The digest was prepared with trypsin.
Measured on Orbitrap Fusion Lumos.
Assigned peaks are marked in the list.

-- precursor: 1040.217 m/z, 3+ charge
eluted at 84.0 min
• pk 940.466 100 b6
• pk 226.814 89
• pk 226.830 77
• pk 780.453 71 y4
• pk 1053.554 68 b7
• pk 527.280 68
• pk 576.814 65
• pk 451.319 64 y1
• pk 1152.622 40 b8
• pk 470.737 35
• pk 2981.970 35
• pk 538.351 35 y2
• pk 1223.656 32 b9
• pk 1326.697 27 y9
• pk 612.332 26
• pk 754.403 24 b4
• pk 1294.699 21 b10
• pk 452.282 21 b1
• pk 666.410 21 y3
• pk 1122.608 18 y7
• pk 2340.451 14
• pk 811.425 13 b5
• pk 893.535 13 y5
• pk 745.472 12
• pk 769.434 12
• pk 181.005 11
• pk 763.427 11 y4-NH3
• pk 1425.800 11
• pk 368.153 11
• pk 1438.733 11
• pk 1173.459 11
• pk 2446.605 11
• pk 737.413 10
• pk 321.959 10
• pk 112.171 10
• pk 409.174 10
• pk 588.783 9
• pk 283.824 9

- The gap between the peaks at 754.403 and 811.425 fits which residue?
  Delta = 57.022; match: glycine (G) (residue mass 57.021).

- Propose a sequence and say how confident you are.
  [TMTpro]-FSSQGEIVAALQEQGFDNINQSK[TMTpro] (firm)

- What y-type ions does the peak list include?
  y1, y2, y3, y4, y5, y7 and y9.

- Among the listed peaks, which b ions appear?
  b1, b4, b5, b6, b7, b8, b9 and b10.

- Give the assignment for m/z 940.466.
  At m/z 940.466 the ion is b6, which denotes the first 6 residues (FSSQGE), charge 1+.

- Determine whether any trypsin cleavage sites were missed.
  It has none.